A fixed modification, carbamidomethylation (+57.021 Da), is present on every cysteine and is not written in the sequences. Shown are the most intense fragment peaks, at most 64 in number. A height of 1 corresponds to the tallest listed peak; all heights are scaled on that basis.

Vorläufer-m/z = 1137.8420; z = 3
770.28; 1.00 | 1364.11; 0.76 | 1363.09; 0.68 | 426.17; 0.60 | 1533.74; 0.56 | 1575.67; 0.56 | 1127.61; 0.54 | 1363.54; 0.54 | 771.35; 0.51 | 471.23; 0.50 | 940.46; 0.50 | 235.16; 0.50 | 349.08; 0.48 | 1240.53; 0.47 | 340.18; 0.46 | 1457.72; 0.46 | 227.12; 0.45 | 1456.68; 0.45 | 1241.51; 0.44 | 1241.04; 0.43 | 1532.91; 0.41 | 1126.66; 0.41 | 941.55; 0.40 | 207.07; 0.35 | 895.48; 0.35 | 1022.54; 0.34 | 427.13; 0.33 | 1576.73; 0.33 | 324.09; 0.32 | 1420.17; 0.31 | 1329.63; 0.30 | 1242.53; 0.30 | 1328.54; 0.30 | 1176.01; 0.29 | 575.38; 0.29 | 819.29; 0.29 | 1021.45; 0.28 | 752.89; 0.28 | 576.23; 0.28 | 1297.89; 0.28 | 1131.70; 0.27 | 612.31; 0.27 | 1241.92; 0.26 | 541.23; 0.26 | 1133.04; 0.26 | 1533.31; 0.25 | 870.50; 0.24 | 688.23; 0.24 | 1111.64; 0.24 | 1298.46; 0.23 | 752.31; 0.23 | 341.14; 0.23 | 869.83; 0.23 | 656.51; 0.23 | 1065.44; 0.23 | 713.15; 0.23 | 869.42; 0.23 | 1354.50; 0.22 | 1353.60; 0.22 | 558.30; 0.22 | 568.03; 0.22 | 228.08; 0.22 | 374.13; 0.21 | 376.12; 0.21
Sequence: YANPEIMIMEN(deam)GYGEELGASDSVAVGTADHNR [fairly high]
Mods: deamidation on N11; Theoretical neutral mass: 3410.5031 Da; Explained intensity: 43%; Backbone bonds with an ion: 16 of 31; Measured neutral mass: 3410.504 Da; Order taken from the database: Y1-A2, P4-I6, M9-L17, G18-A19, S22-V23, H30-R32
Fragment ions: y7+ at 770.28 | y26++ at 1363.09 | y3+ at 426.17 | y7+ isotope at 771.35 | y9+ at 940.46 | b2+ at 235.16 | b3+ at 349.08 | y24++ at 1240.53 | y15+ isotope at 1457.72 | y15+ at 1456.68 | y12+ at 1241.51 | y11+ at 1126.66 | a2+ at 207.07 | y13+ isotope at 1329.63 | y13+ at 1328.54 | b7+ at 819.29 | y10-H2O+ at 1021.45 | prec-H2O+++ at 1131.70 | y5+ at 612.31 | y4+ at 541.23 | b6+ at 688.23 | y7-H2O+ at 752.31 | y6+ at 713.15 | y8+ at 869.42 | y26-H2O++ at 1353.60

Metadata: Species of origin: Arabidopsis thaliana. Conditions of this sample: material: seedlings (2-week-old); extract: anti-GFP immunoprecipitate. Digestion: trypsin. What were the spectra measured on? Orbitrap Fusion. Expect fragment mass errors of up to 0.5 m/z.